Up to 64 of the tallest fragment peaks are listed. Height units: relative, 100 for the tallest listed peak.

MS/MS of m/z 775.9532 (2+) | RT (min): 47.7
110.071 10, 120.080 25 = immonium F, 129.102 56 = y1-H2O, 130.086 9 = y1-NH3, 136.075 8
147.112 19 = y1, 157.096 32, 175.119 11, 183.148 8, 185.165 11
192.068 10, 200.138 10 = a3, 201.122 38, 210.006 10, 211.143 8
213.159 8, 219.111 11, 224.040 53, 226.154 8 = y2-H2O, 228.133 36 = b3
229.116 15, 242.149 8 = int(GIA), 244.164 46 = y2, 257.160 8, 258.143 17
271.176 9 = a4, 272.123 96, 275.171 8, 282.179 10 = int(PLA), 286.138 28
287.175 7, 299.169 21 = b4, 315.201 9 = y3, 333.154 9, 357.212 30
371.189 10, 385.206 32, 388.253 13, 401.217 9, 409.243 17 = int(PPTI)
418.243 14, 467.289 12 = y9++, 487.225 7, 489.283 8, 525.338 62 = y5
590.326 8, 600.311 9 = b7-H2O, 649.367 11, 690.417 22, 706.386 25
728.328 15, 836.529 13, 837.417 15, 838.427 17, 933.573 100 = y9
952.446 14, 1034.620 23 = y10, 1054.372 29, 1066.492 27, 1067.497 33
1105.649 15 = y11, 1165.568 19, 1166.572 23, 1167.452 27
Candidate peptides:
1) GGIAFATPPTIPLAPK, probability 99%
PTMs: none | Chemical formula: C74H119N17O19 | Share of listed intensity explained: 38% | Measured neutral mass: 1549.892 Da
Probable second peptide in the scan: GVDIVNDMGGGFLQK (2+), giving b2 = 157.096 | b3 = 272.123 | y2 = 275.171 | b4 = 385.206 | y3 = 388.253 | y6 = 649.367 | y7 = 706.386 | y9 = 952.446 | y10 = 1066.492 | y11 = 1165.568

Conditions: Enzyme used for proteolysis: trypsin. Instrument | Q Exactive HF.